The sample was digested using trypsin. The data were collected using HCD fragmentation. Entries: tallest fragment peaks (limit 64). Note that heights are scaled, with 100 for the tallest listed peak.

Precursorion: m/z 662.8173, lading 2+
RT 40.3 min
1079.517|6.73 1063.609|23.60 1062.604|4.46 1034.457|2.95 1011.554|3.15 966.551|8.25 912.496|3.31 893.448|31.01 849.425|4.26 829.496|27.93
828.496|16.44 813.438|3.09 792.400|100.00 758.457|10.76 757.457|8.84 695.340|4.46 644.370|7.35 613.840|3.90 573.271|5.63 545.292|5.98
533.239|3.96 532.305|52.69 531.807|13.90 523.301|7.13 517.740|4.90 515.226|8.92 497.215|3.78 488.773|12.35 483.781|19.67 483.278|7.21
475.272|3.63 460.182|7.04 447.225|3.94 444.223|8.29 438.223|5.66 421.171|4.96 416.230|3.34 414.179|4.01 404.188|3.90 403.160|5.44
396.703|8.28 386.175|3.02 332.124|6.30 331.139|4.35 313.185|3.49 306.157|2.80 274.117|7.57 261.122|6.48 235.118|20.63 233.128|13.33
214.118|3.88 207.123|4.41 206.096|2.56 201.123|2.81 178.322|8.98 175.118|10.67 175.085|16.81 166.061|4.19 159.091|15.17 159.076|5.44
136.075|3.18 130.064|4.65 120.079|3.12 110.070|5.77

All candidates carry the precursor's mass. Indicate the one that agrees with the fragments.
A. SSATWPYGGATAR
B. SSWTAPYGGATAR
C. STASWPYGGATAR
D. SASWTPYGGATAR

SASWTPYGGATAR, listed as D. b and y ion matches: 6 for A, 5 for B, 5 for C and 9 for D.

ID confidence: 0.99
Peak identities: 792.40 y8, 893.45 y9, 159.09 immonium W, 175.12 y1, 515.23 b5-H2O, 396.70 y8 2+, 1079.52 y10, 438.22 y9-H2O 2+, 159.08 b2, 695.34 y7, 414.18 b4-H2O, 533.24 b5, 447.23 y9 2+, 136.08 immonium Y